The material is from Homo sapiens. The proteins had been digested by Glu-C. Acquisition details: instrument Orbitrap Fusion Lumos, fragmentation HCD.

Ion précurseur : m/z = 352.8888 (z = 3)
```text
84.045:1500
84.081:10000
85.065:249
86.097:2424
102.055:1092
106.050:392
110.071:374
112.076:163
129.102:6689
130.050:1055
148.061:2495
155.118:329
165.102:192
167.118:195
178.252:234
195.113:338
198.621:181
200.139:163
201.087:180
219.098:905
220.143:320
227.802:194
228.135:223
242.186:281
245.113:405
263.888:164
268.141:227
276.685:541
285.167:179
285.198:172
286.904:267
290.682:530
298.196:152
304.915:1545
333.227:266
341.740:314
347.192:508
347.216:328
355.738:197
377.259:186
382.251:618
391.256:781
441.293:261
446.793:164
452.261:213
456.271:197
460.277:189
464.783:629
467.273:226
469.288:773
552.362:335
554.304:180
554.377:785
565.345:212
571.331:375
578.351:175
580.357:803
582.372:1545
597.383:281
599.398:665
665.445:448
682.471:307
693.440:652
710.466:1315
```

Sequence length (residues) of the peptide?
The peptide has 9 residues.

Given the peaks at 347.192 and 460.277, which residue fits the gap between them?
The spacing of 113.085 matches leucine or isoleucine (L/I), whose residue mass is 113.084.

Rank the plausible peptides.
KQRALIKAE, confident, 99%

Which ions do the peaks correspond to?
{"84.045": "Imm-E-18", "84.081": "Imm-K-17", "86.097": "Imm-L/I", "102.055": "Imm-E", "130.050": "y1-18", "148.061": "y1", "198.621": "b3-17^2", "201.087": "y2-18", "219.098": "y2", "290.682": "b5-17^2", "347.192": "y3", "347.216": "parent-17^3", "355.738": "b6^2", "446.793": "b8-17^2", "456.271": "y8-17^2", "460.277": "y4", "464.783": "y8^2", "467.273": "b4-17", "469.288": "int. QRAL", "580.357": "b5-17", "597.383": "b5", "682.471": "a6", "693.440": "b6-17", "710.466": "b6"}

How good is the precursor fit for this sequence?
Theory gives m/z 352.8890; the error is then -0.5 ppm.

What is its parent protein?
Serine/threonine-protein kinase PRP4 homolog (PRP4K, Q13523), residues 111 to 119.

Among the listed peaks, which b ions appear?
b5 and b6.